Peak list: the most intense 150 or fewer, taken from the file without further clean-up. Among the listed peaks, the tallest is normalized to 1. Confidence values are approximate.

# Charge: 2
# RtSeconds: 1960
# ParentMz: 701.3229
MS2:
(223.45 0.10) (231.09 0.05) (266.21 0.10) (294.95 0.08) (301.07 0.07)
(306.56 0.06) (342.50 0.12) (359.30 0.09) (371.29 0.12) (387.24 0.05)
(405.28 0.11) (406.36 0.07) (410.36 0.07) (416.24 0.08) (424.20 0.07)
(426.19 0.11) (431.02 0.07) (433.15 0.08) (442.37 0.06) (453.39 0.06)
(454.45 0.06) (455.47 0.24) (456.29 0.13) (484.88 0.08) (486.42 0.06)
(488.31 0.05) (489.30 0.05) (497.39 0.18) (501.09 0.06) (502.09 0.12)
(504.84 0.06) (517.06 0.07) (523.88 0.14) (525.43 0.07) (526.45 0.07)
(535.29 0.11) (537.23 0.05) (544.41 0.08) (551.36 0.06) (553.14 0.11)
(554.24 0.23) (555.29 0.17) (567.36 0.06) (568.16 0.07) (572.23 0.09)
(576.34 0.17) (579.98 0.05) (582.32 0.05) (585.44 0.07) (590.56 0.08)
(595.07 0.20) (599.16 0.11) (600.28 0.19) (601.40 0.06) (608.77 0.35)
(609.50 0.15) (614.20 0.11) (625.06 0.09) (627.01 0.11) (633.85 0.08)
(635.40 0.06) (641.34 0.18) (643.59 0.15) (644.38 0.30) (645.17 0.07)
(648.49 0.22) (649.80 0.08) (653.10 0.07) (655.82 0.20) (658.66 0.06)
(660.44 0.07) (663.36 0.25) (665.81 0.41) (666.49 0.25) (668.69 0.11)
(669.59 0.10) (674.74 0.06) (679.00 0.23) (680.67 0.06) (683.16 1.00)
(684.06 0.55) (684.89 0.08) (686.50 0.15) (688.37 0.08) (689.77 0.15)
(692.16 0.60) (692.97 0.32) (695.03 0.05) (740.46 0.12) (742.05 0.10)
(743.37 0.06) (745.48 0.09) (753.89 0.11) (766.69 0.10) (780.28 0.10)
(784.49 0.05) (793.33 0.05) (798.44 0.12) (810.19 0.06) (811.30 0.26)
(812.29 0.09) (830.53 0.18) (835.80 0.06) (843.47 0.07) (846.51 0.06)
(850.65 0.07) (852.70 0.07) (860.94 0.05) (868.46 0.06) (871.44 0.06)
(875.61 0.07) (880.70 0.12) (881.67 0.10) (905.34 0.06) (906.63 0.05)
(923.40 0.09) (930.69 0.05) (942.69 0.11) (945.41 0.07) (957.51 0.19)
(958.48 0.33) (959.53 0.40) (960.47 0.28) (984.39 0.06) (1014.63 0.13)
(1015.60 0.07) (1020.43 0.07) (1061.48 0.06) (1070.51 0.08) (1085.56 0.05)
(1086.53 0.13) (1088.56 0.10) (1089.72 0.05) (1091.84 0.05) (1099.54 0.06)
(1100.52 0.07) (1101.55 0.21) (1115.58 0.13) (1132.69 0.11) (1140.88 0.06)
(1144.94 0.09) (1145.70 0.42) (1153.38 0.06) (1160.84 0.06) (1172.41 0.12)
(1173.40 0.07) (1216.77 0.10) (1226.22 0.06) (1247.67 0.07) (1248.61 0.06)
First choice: ANAGEESVM[+15.9949]NLDK[+8.0142]
Probability correct: 99%
Elemental formula: C49[13C]6H92N14[15N]2O24S
Calculated monoisotopic mass: 1400.6333 Da
Matched intensity: 25%
Backbone bonds with an ion: 11 of 12
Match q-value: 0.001
Protein: Succinate dehydrogenase [ubiquinone] flavoprotein subunit, mitochondrial (Sdha, Q8K2B3)
Position in protein: 486-498
Taxon: Mus musculus
Measured neutral mass: 1400.631 Da
Labelled peaks: 426.19 b5-NH3+, 497.39 y4+, 554.24 b6-H2O+, 572.23 b6+, 608.77 y11++, 641.34 b7-H2O+, 644.38 y5+, 665.81 y12++, 692.16 precursor-H2O++, 740.46 b8-H2O+, 743.37 y6+, 830.53 y7+, 905.34 b9+, 959.53 y8+, 960.47 y8+ iso1, 1070.51 y9-H2O+, 1088.56 y9+, 1089.72 y9+ iso1, 1115.58 b11-NH3+, 1132.69 b11+, 1145.70 y10+, 1216.77 y11+, 1247.67 b12+, 1248.61 b12+ iso1

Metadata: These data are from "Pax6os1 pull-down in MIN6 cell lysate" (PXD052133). Material from Mus musculus was analysed. Streptavidin-aptamer tagged RNA bait on streptavidin beads, incubated with SILAC MIN6 lysate (heavy: Pax6os1; light: Slc16a1 3' UTR control), biotin elution; Orbitrap Fusion LC-MS/MS. Recorded for this sample: strain: MIN6; material: cell lysate; treatment: RNA pull-down; bait: Pax6os1 (heavy) mixed with Slc16a1 3' UTR control (light). Enzymatic digestion was performed using trypsin. Mass spectrometer: Orbitrap Fusion. Fragmentation method: CID. Fragment tolerance: 0.5 m/z.